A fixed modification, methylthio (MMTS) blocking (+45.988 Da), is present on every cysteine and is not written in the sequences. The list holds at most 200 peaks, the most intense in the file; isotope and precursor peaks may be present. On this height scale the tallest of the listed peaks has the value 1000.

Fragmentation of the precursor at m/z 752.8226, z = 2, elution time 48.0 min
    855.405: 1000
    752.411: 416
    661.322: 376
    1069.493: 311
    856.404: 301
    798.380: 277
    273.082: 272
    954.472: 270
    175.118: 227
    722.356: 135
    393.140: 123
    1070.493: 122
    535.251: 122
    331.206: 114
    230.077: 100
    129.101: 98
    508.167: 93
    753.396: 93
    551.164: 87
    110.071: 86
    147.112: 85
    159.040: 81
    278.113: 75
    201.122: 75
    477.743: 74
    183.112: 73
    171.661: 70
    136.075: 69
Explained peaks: 175.118 -> y_1+ +R | 331.206 -> y_3+ +GV | 661.322 -> y_6+ +SNE | 798.380 -> y_7+ +H | 855.405 -> y_8+ +G | 954.472 -> y_9+ +V | 477.743 -> y_9++ | 1069.493 -> y_10+ +D | 535.251 -> y_10++ | 159.040 -> b_1+ +[Carbamyl]-D | 273.082 -> b_2+ +N | 551.164 -> b_4+ +YD | 278.113 -> internal NY | 393.140 -> internal NYD | 110.071 -> imm(H) | 136.075 -> imm(Y) | 856.404 -> y_8+ M+1 | 1070.493 -> y_10+ M+1
Possible sequences: {"[Carbamyl]-DNYDVGHSNEGVR": "85%"}
Precursor error: -2.1 ppm | Share of listed intensity explained: 76% | Bond coverage: 9 of 12 | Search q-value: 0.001 | Source protein: Protein PAL1 (PAL1, Q05518) | Species: Saccharomyces cerevisiae

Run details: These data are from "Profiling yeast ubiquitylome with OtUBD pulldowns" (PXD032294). Sample: Saccharomyces cerevisiae. Sample conditions: material: whole cell lysate, affinity pulldown eluate; medium: YPD; time: mid-exponential phase. Proteolysis was carried out with trypsin. Acquired on Q Exactive.